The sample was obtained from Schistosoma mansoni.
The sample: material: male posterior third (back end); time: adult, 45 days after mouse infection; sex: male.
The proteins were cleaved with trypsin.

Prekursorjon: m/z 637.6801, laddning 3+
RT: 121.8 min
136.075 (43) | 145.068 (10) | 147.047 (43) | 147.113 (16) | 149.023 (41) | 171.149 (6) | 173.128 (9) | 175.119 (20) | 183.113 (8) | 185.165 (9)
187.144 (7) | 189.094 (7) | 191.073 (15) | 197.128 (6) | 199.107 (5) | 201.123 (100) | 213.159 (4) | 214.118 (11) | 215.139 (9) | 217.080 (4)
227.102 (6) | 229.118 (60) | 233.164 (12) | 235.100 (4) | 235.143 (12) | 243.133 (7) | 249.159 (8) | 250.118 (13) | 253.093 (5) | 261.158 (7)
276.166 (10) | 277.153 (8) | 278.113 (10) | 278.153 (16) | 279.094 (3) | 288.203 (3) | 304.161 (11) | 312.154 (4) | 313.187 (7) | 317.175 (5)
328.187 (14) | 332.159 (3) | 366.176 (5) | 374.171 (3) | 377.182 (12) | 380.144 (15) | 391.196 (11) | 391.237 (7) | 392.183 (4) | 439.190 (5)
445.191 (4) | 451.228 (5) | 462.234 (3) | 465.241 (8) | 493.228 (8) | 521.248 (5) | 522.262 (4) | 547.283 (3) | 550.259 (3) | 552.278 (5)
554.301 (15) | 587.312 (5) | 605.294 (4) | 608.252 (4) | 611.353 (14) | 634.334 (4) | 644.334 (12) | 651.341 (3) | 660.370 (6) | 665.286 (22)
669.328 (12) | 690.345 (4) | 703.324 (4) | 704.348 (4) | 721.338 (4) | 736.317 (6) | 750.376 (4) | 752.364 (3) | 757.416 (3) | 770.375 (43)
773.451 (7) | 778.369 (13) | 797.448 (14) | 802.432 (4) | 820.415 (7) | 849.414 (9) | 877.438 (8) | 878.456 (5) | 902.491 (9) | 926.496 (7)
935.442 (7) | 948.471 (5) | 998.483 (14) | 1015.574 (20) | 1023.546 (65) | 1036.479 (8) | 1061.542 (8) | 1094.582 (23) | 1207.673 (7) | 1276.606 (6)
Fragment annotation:
- y1, 147.113
- y5, 611.353
- y7, 797.448
- y8, 926.496
- y9, 1023.546
- y10, 1094.582
- y11, 1207.673
- b2, 229.118
- b3, 328.187
- b6, 704.348
- a2, 201.123
- internal VVN, 313.187
- internal HDI, 366.176
- internal VNY, 377.182
- internal NYL, 391.196
- internal SVHD, 439.190
- internal NYLA, 462.234
- internal VHDI, 465.241
- internal PESVH, 550.259
- internal PESVHD, 665.286
- Imm-Y, 136.075
Call: VEVVNYLAPESVHDIVK
P(correct): 99%
Alternatives: none in contention
Modified residues: none | Elemental formula: C87H139N21O27 | Monoisotopic mass: 1910.0149 Da | Mass error: +1.9 ppm | Matched intensity: 39% | Cleavages seen: 9 of 16 | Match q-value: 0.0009 | Source protein: PHB domain-containing protein (A0A5K4F2M4) | Taxon: Schistosoma mansoni